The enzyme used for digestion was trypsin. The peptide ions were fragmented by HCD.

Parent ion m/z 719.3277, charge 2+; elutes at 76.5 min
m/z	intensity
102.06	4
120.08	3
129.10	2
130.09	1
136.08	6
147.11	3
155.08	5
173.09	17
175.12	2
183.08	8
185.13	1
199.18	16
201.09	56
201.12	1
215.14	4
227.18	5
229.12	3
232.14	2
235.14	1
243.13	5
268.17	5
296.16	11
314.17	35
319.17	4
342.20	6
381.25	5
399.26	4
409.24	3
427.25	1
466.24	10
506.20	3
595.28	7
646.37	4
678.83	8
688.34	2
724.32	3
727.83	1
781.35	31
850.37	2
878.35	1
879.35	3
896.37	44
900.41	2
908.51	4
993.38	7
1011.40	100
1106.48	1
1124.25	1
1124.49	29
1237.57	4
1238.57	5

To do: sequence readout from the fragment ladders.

The neutral mass is 1436.641 Da for the 2+ precursor at m/z 719.3277.

We read the y series from the C-terminus, starting from water plus a proton (19.018):
y1 175.12: +156.10 = R
y2 232.14: +57.02 = G
y3 319.17: +87.03 = S
y4 466.24: +147.07 = F
y5 595.28: +129.04 = E
y6 724.32: +129.04 = E
y7 781.35: +57.03 = G
y8 896.37: +115.02 = a mass that would fit D
y9 1011.40: +115.03 = D
y10 1124.49: +113.09 = L/I
y11 1237.57: +113.08 = L/I
End of the y ladder to MH+: 200.08 = a gap consistent with A + E

The b ions, taken from the N-terminus, build up from a proton (1.007):
b2 201.09: +200.08 = a gap consistent with A + E
b3 314.17: +113.08 = L/I
b4 427.25: +113.08 = L/I

Combined: <200.08>LLD<115.02>GEEFSGR. These steps give only the mass of each gap. Read L as L or I.

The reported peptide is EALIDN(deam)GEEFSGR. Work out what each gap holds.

- EA: calculated 200.080, observed 200.08
- N(deam): calculated 115.027, observed 115.02
Its calculated mass is 1436.642 Da, and the precursor gives 1436.641.

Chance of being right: 0.99
Assigned peaks: y1 175.12; y2 232.14; y3 319.17; y4 466.24; y5 595.28; y6 724.32; y7 781.35; y8 896.37; y9 1011.40; y9 2+ 506.20; y10 1124.49; y11 1237.57; b2 201.09; b3 314.17; b4 427.25; y8-NH3 879.35; y9-H2O 993.38; y10-H2O 1106.48; b2-H2O 183.08; b3-H2O 296.16; b4-H2O 409.24; a1 102.06; a2 173.09; a4 399.26; AL internal 185.13; LI-CO internal 199.18; ID-CO internal 201.12; LI internal 227.18; ID internal 229.12; LID internal 342.20; immonium F 120.08; y11 M+1 1238.57